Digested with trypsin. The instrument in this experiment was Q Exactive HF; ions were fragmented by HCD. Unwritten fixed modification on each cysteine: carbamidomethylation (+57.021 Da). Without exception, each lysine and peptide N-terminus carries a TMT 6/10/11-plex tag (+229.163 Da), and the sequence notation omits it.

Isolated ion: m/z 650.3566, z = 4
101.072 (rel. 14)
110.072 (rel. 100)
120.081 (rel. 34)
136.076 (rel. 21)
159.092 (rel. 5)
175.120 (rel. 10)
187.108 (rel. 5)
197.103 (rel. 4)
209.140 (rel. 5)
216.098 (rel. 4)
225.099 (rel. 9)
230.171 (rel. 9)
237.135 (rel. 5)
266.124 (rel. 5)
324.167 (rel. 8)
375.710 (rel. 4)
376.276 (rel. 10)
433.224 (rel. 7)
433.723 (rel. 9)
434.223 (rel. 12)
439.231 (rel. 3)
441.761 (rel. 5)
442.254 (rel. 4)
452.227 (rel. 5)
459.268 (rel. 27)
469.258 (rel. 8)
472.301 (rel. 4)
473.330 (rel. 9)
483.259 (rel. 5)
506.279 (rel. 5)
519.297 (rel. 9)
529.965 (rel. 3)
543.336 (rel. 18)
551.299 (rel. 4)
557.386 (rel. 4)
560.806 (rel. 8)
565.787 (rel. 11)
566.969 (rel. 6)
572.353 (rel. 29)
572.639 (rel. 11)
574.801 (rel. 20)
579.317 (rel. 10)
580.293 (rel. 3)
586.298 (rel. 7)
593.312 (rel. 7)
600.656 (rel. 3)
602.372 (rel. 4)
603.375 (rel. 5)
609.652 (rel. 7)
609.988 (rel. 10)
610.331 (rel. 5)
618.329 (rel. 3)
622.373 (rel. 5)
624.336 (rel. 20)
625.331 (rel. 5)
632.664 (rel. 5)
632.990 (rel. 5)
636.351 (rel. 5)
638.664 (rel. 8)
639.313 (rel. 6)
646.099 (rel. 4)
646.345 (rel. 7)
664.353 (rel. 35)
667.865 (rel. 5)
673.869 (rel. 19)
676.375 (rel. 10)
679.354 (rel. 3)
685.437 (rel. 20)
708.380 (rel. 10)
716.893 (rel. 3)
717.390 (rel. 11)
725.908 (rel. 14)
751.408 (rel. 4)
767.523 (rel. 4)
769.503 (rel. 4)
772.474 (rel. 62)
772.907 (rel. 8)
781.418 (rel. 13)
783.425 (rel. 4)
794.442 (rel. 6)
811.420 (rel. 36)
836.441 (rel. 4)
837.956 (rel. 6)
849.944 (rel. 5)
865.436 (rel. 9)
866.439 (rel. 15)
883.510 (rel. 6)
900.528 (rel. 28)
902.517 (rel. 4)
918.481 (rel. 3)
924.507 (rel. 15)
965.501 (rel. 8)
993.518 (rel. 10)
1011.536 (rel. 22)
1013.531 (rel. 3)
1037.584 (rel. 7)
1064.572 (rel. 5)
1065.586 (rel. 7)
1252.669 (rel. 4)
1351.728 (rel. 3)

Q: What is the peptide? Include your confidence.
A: FESAFLSHVVSQHQSLLGNIR
ID confidence: confident

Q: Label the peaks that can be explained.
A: y1 +R 175.12; y4 +GNI 459.27; y5 +L 572.35; y6 +L 685.44; y7 +S 772.47; y8 +Q 900.53; y9 +H 1037.58; y9 2+ 519.30; y11 +SQ 1252.67; y12 2+ +V 676.38; y13 2+ +V 725.91; y14 2+ +H 794.44; y14 3+ 529.97; y15 2+ +S 837.96; b2 +FE 506.28; b3 +S 593.31; b4 +A 664.35; b5 +F 811.42; b6 +L 924.51; b7 +S 1011.54; b8 2+ +H 574.80; b9 2+ +V 624.34; b10 2+ +V 673.87; b11 2+ +S 717.39; b12 2+ +Q 781.42; b13 2+ +H 849.94; b13 3+ 566.97; b14 3+ +Q 609.65; b15 3+ +S 638.66; y8-NH3 883.51; y8-H2O 2+ 441.76; y8-NH3 2+ 442.25; y11-NH3 2+ 618.33; y12-NH3 2+ 667.87; b4-H2O 646.35; b7-H2O 993.52; b11-H2O 2+ 708.38; b12-NH3 2+ 772.91; a5 783.43; precursor-NH3 4+ 646.10; VS internal 187.11; SH-CO internal 197.10; HV-CO internal 209.14; SQ internal 216.10; SH internal 225.10; HV internal 237.14; QH internal 266.12; SHV internal 324.17; VSQH internal 452.23; imm Q 101.07; imm H 110.07; imm F 120.08; intact tag 230.17; b14 3+ 13C 609.99

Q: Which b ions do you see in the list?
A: b2, b3, b4, b5, b6, b7, b8, b9, b10, b11, b12, b13, b14 and b15.